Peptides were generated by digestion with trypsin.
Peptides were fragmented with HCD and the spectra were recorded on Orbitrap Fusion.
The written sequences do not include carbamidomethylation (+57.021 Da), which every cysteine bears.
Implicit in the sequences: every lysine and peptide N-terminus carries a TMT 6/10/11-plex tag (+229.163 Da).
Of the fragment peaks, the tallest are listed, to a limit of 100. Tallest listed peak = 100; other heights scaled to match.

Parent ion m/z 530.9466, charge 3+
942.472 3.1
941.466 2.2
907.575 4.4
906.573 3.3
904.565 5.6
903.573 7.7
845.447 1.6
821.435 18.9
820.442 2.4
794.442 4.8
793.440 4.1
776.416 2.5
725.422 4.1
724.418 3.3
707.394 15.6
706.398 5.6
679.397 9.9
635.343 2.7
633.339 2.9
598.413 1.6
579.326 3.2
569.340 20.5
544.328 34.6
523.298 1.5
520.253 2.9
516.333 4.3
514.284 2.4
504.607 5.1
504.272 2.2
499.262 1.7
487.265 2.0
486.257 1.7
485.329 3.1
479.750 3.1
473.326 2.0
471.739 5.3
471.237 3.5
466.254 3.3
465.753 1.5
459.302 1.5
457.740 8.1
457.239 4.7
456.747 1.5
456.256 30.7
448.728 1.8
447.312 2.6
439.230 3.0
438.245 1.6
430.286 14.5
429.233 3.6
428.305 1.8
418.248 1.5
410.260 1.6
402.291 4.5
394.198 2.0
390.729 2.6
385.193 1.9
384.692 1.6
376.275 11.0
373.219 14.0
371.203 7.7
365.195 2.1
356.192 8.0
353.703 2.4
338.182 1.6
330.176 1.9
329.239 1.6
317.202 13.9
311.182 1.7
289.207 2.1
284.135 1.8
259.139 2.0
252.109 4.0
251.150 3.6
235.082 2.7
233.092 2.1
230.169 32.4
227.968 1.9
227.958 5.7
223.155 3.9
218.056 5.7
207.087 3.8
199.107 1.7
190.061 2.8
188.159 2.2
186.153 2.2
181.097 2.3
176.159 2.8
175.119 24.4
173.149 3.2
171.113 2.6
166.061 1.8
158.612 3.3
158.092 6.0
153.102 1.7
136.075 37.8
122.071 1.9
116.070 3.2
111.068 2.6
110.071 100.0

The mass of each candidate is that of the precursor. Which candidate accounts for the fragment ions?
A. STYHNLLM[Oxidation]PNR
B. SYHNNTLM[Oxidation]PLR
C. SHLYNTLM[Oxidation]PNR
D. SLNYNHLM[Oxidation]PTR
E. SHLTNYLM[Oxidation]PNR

Which one? D, SLNYNHLM[Oxidation]PTR.

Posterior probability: 0.99
Ions assigned:
175.119 y(1)
373.219 y(3)
520.253 y(4)
633.339 y(5)
317.202 b(1)
430.286 b(2)
544.328 b(3)
707.394 b(4)
821.435 b(5)
479.750 b(6)^2
158.092 y(1)-NH3
259.139 y(2)-NH3
356.192 y(3)-NH3
456.256 y(4)-CH4SO
569.340 y(5)-CH4SO
706.398 y(6)-CH4SO
820.442 y(7)-CH4SO
941.466 b(6)-NH3
471.237 b(6)-NH3^2
289.207 a(1)
402.291 a(2)
516.333 a(3)
679.397 a(4)
793.440 a(5)
171.113 int PT-CO
181.097 int PT-H2O
199.107 int PT
223.155 int HL-CO
251.150 int HL
252.109 int NH
365.195 int NHL
110.071 imm(H)
136.075 imm(Y)
230.169 tag ion